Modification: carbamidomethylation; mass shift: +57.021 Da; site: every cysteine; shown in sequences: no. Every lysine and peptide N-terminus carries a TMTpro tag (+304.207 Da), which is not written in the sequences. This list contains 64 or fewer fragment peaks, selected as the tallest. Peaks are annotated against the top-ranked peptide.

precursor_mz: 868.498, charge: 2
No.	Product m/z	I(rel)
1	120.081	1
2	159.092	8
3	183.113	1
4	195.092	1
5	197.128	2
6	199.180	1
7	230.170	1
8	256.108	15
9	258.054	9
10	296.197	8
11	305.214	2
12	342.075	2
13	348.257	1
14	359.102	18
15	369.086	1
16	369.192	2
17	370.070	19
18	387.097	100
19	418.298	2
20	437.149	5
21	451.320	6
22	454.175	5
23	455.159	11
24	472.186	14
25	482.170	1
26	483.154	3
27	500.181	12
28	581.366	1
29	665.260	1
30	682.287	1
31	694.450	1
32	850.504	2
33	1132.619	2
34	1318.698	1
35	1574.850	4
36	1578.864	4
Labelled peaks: imm W = 159.092, y9 = 1132.619, b1 = 418.298, whole tag = 305.214, y10 = 1318.698, imm F = 120.081
Candidates:
  LWPQMFIELVR [possible]
  LYQADGYAVK [unlikely]
The evidence is split between these peptides.
Observed mass: 1734.981 Da

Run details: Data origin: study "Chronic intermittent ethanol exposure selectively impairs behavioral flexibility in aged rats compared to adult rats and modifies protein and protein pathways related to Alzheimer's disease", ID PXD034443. Sample: Rattus norvegicus. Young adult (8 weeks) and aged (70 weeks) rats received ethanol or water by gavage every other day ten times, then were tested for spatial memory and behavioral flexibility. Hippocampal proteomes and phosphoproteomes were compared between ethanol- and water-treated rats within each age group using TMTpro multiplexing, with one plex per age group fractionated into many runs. Recorded for this sample: material: hippocampus; time: aged (70 weeks old at start); tmt mix: ethanol gavage and water gavage rats; fraction: 2. The digesting enzyme was trypsin. Which instrument? Q Exactive HF.